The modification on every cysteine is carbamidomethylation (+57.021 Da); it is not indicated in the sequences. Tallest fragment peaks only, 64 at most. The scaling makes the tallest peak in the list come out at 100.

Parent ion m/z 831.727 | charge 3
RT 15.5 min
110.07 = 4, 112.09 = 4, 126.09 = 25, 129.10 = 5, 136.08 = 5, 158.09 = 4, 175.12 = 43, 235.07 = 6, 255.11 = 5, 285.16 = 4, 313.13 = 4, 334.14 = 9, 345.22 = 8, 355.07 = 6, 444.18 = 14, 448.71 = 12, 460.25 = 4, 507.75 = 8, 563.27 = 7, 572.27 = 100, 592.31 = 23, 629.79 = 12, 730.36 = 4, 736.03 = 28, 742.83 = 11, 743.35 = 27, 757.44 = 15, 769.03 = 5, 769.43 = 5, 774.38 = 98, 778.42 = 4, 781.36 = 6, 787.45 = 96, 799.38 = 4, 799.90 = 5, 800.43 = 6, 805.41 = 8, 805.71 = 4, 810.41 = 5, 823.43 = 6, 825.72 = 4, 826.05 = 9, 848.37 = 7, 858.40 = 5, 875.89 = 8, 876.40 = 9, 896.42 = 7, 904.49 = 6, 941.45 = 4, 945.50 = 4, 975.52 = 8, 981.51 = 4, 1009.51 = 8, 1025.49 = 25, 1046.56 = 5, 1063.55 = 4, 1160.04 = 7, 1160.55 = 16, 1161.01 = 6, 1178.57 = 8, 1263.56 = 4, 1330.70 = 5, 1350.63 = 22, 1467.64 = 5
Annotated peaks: y(1) +R 175.12 | y(6) 858.40 | y(7)(2+) +R 507.75 | y(8)(2+) +E 572.27 | y(9)(2+) +D 629.79 | y(11)(2+) +PE 742.83 | y(12)(2+) +I 799.38 | y(14)(2+) +NK[+42.0106] 941.45 | y(16)(2+) +PA 1025.49 | y(17)(3+) +R 736.03 | y(18)(3+) +D 774.38 | b(4) 444.18 | b(8) 896.42 | b(8)(2+) 448.71 | b(9) +I 1009.51 | b(12) +PED 1350.63 | b(15)(2+) +ERD 875.89 | b(19)(2+) 1160.04 | y(1)-NH3 158.09 | y(11)-NH3 1467.64 | a(9) 981.51 | prec-H2O(3+) 825.72 | prec-NH3(3+) 826.05 | R-NH3 immonium 112.09 | K(ac)-NH3 immonium 126.09 | Y immonium 136.08 | b(19)(2+) M+1 1160.55
Proposed peptide: GDDRPANK[+42.0106]IPEDERDYYLER
Chance of being right: 99%
Competing matches: none
Residues the ladder does not order: G1-D2, P5-A6, N7-K8, P10-E11, Y16-E19

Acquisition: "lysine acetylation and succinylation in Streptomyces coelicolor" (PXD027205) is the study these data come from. The sample was sourced from Streptomyces coelicolor. Conditions of this sample: strain: M145; material: mycelium cells; medium: TSB with 50 mM glucose; time: log phase, 2 days. Proteolytic enzyme: trypsin. Instrument: Q Exactive HF-X; fragmentation: HCD.